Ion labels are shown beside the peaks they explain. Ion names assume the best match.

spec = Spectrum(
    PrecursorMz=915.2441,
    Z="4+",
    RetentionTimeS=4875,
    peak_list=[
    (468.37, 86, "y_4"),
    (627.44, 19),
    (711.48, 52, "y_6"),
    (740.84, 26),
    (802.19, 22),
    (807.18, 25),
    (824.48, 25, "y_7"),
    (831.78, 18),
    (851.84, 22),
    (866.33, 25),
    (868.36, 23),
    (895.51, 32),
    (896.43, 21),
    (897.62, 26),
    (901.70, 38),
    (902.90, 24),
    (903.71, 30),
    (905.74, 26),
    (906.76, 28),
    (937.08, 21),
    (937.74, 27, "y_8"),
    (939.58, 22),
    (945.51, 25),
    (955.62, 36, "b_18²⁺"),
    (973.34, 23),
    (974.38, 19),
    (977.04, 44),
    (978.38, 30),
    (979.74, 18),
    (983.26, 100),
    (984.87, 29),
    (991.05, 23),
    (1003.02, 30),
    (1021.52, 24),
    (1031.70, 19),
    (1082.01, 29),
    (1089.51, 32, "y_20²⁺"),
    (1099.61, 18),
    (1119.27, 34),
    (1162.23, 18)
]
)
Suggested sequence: NPSDLTALNDVLQVVDNTLNVLADSVLLDQPPVR
Reliability: 0.60
Other candidates: none close
Neutral mass: 3656.947 Da

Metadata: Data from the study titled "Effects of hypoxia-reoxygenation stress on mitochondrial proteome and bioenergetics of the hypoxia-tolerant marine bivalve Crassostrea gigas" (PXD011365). Biological source: Magallana gigas. Sample conditions: material: gill mitochondria. Proteins were proteolysed with trypsin. MS/MS fragmentation: CID. Fragment masses are of low resolution, good to about 0.5 m/z.